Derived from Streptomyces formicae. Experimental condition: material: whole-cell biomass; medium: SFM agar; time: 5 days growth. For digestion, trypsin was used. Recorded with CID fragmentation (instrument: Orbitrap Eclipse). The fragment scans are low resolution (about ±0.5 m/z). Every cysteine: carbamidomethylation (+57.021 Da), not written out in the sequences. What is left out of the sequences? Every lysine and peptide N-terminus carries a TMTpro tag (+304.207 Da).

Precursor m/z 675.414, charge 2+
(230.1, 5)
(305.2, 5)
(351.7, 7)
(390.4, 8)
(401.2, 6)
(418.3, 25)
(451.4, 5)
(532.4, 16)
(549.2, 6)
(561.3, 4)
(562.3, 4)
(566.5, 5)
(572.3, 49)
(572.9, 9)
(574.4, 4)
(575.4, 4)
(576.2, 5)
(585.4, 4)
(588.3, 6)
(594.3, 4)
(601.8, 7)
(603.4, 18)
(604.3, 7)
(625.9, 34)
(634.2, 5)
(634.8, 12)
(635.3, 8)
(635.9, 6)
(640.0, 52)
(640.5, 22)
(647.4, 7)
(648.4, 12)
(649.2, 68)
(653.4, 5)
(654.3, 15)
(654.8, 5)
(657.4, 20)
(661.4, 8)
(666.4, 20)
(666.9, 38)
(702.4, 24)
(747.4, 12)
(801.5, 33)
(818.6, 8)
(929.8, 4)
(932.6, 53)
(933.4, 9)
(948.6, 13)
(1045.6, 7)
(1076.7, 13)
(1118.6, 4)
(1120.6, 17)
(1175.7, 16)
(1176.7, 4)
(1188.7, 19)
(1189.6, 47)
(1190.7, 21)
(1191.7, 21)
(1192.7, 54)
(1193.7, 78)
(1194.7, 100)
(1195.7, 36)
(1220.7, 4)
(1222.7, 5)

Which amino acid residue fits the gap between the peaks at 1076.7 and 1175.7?
That is a gap of 99.0, so it matches valine (V) (residue mass 99.1).

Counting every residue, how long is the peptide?
9 residues long.

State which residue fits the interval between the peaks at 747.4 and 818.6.
They sit 71.2 apart, and that matches alanine (A) (residue mass 71.0).

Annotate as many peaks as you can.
{"648.4": "y5", "747.4": "y6", "818.6": "y7", "932.6": "y8", "418.3": "b1", "532.4": "b2", "603.4": "b3", "702.4": "b4", "801.5": "b5", "948.6": "b6", "1076.7": "b7", "1175.7": "b8", "585.4": "b3-H2O", "390.4": "a1", "575.4": "a3", "666.4": "p-H2O^2", "604.3": "b3 iso1", "933.4": "y8 iso1", "1176.7": "b8 iso1"}

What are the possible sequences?
LNAVVFQVR
How sure: almost certain

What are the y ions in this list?
y5, y6, y7 and y8.

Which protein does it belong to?
Glycoside hydrolase (KY5_1385c, A0A291Q4G2), residues 80 to 88.